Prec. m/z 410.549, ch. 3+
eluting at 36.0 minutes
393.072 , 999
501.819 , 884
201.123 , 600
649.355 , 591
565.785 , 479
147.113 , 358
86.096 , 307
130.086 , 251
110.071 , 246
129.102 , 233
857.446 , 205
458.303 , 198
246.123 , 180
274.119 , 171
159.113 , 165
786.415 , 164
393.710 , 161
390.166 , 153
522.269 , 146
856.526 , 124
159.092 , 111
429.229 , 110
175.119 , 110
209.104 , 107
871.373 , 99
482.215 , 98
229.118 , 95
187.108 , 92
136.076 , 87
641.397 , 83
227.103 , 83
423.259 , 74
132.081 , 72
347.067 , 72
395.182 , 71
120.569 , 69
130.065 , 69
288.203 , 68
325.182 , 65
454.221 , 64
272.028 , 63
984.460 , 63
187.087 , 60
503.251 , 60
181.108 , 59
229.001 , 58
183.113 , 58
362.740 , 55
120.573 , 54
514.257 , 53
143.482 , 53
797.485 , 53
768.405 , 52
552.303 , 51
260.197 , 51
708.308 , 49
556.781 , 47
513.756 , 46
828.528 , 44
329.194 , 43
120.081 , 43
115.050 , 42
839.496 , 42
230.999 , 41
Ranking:
1. VSWAHPEYIK | 99%
Elemental formula: C59H84N14O15; Theoretical neutral mass: 1228.6241 Da; Intensity explained: 54%; Bond coverage: 9 of 9; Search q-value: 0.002; Source protein: Zinc finger protein sdc-3 (sdc-3, P34706); Position in protein: 1970-1979; Organism: Caenorhabditis elegans; Measured neutral mass: 1228.625 Da; Order not fixed by the main ion series: none
Interpreted peaks: 147.113 (y1) | 260.197 (y2) | 423.259 (y3) | 552.303 (y4) | 649.355 (y5) | 325.182 (y5++) | 786.415 (y6) | 393.710 (y6++) | 857.446 (y7) | 429.229 (y7++) | 522.269 (y8++) | 565.785 (y9++) | 187.108 (b2) | 129.102 (y1-H2O) | 130.086 (y1-NH3) | 768.405 (y6-H2O) | 513.756 (y8-NH3++) | 556.781 (y9-H2O++) | 159.113 (a2) | 181.108 (int(AH-CO)) | 209.104 (int(AH)) | 227.103 (int(PE)) | 246.123 (int(SW-CO)) | 274.119 (int(SW)) | 390.166 (int(PEY)) | 395.182 (int(WAH)) | 482.215 (int(SWAH)) | 503.251 (int(PEYI)) | 86.096 (immonium L/I) | 110.071 (immonium H) | 136.076 (immonium Y) | 159.092 (immonium W) | 514.257 (y8-NH3++ isotope)

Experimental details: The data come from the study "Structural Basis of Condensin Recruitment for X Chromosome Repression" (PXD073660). The sample was prepared from Caenorhabditis elegans. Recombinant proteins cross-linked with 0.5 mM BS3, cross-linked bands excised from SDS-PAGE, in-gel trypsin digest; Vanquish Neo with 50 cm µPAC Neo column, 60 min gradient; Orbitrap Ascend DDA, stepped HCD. Experimental condition: treatment: BS3 cross-linking; dose: 0.5 mM BS3; extract: in-gel trypsin digest of cross-linked bands. Digestion of the proteins employed trypsin. The instrument in this experiment was Orbitrap Ascend.